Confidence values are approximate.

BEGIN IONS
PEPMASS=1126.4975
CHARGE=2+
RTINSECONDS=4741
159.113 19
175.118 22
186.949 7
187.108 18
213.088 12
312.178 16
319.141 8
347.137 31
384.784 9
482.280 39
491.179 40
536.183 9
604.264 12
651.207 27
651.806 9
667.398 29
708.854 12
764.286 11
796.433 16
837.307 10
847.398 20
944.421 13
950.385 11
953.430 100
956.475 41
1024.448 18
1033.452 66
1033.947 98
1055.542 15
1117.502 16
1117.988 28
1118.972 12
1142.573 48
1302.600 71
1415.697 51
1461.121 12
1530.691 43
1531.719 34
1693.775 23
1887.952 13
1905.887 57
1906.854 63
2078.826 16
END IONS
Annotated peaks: a2+ at 159.113, y1+ at 175.118, b2+ at 187.108, int(PD) at 213.088, y2+ at 312.178, a3+ at 319.141, b3+ at 347.137, y4+ at 482.280, int(PDYD) at 491.179, int(C(cam)PDY) at 536.183, int(PDYDL) at 604.264, y11++ at 651.806, y6+ at 667.398, int(PDYDLC(cam)) at 764.286, y7+ at 796.433, b7+ at 837.307, y14++ at 847.398, y16-H2O++ at 944.421, b8+ at 950.385, y16++ at 953.430, y8+ at 956.475, y17-H2O++ at 1024.448, y17++ at 1033.452, y17++ isotope at 1033.947, y9+ at 1055.542, precursor-H2O++ at 1117.502, precursor-NH3++ at 1117.988, y10+ at 1142.573, y11+ at 1302.600, y12+ at 1415.697, y13+ at 1530.691, y14+ at 1693.775, y16+ at 1905.887
Proposed peptide: SVC(cam)PDYDLC(cam)SVC(cam)EGKGLHR
Confidence in the match: 0.99
Elemental formula: C92H146N28O32S3; Monoisotopic mass: 2250.9820 Da; Intensity explained: 83%; Bonds covered: 14 of 18; From protein: Sequestosome-1 (SQSTM1, Q13501); Protein's organism: Homo sapiens; Measured neutral mass: 2250.980 Da

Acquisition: The sample was obtained from Homo sapiens. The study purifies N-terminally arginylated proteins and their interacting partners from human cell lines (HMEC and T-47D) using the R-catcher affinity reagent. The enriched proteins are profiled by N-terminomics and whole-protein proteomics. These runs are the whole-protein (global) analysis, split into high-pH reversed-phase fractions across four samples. Conditions of this sample: material: cell line lysate, R-catcher-enriched proteins; treatment: R-catcher pull-down (N-terminal arginylation binder); extract: whole-protein tryptic digest, high-pH RPLC fractionated; fraction: high-pH fraction 11. For digestion, trypsin was used. Instrument: Q Exactive (fragmentation by HCD).